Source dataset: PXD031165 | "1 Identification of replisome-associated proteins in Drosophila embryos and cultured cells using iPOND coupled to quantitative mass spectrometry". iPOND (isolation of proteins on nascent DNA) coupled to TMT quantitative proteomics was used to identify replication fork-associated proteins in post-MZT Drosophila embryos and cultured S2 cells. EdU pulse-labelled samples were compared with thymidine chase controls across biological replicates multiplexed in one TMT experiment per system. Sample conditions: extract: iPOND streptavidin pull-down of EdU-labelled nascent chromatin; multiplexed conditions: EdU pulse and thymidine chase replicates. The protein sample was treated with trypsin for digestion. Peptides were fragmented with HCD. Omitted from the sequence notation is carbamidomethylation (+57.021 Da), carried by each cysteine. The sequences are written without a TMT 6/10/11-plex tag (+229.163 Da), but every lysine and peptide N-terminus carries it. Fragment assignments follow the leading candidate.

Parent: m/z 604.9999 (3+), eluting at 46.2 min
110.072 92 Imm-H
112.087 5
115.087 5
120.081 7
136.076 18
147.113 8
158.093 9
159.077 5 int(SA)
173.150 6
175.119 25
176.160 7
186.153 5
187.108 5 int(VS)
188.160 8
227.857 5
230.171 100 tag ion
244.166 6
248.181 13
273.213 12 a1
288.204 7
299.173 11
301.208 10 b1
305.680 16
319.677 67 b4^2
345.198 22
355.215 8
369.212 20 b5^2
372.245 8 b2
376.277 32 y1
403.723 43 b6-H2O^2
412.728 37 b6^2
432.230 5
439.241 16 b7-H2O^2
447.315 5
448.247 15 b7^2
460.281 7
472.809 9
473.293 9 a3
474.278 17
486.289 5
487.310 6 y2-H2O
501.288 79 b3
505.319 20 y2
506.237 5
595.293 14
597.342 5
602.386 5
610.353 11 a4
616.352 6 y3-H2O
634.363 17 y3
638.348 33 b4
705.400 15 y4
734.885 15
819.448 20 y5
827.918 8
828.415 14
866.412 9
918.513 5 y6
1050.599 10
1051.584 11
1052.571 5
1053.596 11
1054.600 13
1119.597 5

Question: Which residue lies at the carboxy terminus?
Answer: Lysine (K).

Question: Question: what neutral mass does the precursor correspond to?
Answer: The calculation (m/z − 1.00728) × 3 returns 1811.978 Da.

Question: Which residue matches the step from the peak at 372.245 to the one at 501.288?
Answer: The spacing comes out at 129.043. That corresponds to glutamate (E), residue mass 129.043.

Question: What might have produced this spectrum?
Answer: AAEHVSAVNAEEK, probability 99%

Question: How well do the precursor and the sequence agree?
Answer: The theoretical value, m/z 605.0001, yields a relative error of -0.2 ppm.

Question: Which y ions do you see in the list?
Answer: y1, y2, y3, y4, y5 and y6.